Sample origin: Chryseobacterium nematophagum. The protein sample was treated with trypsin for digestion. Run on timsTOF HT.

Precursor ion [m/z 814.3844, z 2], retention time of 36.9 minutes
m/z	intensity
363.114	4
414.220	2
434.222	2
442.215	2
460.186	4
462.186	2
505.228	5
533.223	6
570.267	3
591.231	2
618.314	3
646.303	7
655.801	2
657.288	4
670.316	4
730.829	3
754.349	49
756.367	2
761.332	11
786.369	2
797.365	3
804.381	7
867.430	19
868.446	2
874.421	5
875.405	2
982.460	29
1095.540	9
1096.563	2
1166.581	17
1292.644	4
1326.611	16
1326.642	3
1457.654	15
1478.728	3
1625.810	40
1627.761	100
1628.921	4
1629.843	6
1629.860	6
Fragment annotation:
mz,ion
570.27,y4
657.29,y5 +S
754.35,y6 +P
867.43,y7 +L
434.22,y7²⁺
982.46,y8 +D
1095.54,y9 +I
1166.58,y10 +A
1326.61,y11 +C[+57.0215]
1457.65,y12 +M
462.19,b4
533.22,b5 +A
646.30,b6 +I
761.33,b7 +D
874.42,b8 +L
505.23,a5
618.31,a6
1627.76,precursor
363.11,internal MC[+57.0215]A
460.19,internal C[+57.0215]AID
Suggested sequence: GLMC[+57.0215]AIDLPSHEQ[+0.9840]R, probability 95%
Modified residues: carbamidomethylation on C4 and deamidation on Q13
Formula: C67H110N20O23S2
Precursor error: +3.0 ppm
Explained intensity: 75%
Source protein: L-lysine-epsilon aminotransferase (D1632_10560, A0A3M7LD68)
Protein positions: 379-392
Species: Chryseobacterium nematophagum
Observed mass: 1626.754 Da
Order not fixed by the main ion series: G1-L2, H11-R14